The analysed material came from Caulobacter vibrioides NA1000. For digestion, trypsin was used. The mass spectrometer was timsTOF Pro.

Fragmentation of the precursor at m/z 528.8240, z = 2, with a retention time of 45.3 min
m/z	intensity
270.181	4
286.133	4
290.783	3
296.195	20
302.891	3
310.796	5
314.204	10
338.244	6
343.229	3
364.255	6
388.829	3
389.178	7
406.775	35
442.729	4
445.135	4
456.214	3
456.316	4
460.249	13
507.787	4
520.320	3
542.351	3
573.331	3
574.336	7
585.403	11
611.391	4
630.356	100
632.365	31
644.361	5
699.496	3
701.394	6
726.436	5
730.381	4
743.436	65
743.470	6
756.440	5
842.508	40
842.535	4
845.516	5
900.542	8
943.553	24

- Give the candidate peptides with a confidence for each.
  ILSLGLVADR [99%]

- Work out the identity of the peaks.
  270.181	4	internal-GLV
286.133	4	?
290.783	3	?
296.195	20	b3-H2O
302.891	3	?
310.796	5	?
314.204	10	b3
338.244	6	?
343.229	3	?
364.255	6	?
388.829	3	?
389.178	7	?
406.775	35	?
442.729	4	?
445.135	4	?
456.214	3	?
456.316	4	?
460.249	13	y4
507.787	4	?
520.320	3	?
542.351	3	?
573.331	3	y5
574.336	7	?
585.403	11	?
611.391	4	?
630.356	100	y6
632.365	31	?
644.361	5	?
699.496	3	?
701.394	6	?
726.436	5	?
730.381	4	?
743.436	65	y7
743.470	6	?
756.440	5	?
842.508	40	?
842.535	4	?
845.516	5	?
900.542	8	?
943.553	24	y9